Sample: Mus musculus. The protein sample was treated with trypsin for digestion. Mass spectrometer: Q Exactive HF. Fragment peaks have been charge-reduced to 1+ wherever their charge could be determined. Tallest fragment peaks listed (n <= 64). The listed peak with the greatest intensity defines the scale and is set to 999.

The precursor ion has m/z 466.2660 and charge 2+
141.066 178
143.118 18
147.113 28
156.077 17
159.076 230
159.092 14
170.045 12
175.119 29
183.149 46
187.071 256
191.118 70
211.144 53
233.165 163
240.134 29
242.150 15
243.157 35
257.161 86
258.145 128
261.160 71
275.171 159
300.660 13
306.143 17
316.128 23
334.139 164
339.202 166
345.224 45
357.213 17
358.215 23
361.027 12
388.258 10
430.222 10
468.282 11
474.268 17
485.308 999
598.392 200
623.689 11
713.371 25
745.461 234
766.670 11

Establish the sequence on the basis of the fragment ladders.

Since the precursor at m/z 466.2660 has charge 2+, its neutral mass is 930.517 Da.

In the y series, reading runs from the C-terminus and begins at water plus a proton (19.018):
y1 147.113: +128.095 = K
y2 275.171: +128.058 = Q
y3 388.258: +113.087 = L/I
y4 485.308: +97.050 = P
y5 598.392: +113.084 = L/I
y6 745.461: +147.069 = F
From the final y ion to the full peptide (MH+): 186.06 = a gap that fits W, or A + D, or E + G (order open)

b-ion ladder, read starting at the N-terminus, from a single proton (1.007):
b? 187.071: +186.064 = a gap that fits W, or A + D, or E + G (order open)
b? 334.139: +147.068 = F

Result: [gap 186.064]FLPLQK, incomplete where a mass is shown. Each L may be isoleucine.

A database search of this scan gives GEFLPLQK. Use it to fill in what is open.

GE weighs 186.064, for the gap of 186.064.
The peptide's calculated mass is 930.517 Da.

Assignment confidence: 99%
Peak labels:
ion	m/z
y4	485.31
b2	187.07
y6	745.46
a2	159.08
y5	598.39
int. PLQ	339.20
b3	334.14
int. FL-CO	233.17
y2	275.17
y2-NH3	258.15
y2-H2O	257.16
int. FL	261.16
int. LP	211.14
int. LP-CO	183.15
y4^2	243.16
y1	147.11
int. FLP	358.22
b3-H2O	316.13
a3	306.14
int. LQ	242.15
y4-NH3	468.28
y3	388.26